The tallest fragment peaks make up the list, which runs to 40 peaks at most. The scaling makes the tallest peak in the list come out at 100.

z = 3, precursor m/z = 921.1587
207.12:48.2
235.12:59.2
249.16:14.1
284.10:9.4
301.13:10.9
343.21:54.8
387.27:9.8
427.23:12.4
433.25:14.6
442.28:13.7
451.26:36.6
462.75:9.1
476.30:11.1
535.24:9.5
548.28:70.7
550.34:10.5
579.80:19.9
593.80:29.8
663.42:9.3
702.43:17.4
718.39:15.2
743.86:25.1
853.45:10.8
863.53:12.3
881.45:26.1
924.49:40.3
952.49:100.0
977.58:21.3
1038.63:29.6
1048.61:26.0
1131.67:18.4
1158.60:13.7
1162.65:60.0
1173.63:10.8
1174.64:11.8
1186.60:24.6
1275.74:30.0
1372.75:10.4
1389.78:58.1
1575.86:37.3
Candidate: LYRN(deam)GIYAPHWNINANSLLYVIR [almost certain, 98%]
Mods: deamidation on N4
Calculated monoisotopic mass: 2760.4500 Da
Bond coverage: 14 of 22
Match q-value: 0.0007
Marked peaks: int(PH-28) = 207.12; int(PH) = 235.12; a2 = 249.16; int(WN) = 301.13; y3 = 387.27; b3 = 433.25; int(PHWN) = 535.24; b4 = 548.28; b10^2 = 593.80; y5 = 663.42; b6 = 718.39; b12^2 = 743.86; a7 = 853.45; y7 = 863.53; b7 = 881.45; a8 = 924.49; b8 = 952.49; y8 = 977.58; y9 = 1048.61; a10 = 1158.60; y10 = 1162.65; b10 = 1186.60; y11 = 1275.74; y12-17 = 1372.75; y12 = 1389.78; y13 = 1575.86

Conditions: The proteins underwent trypsin digestion. Fragmentation technique: HCD.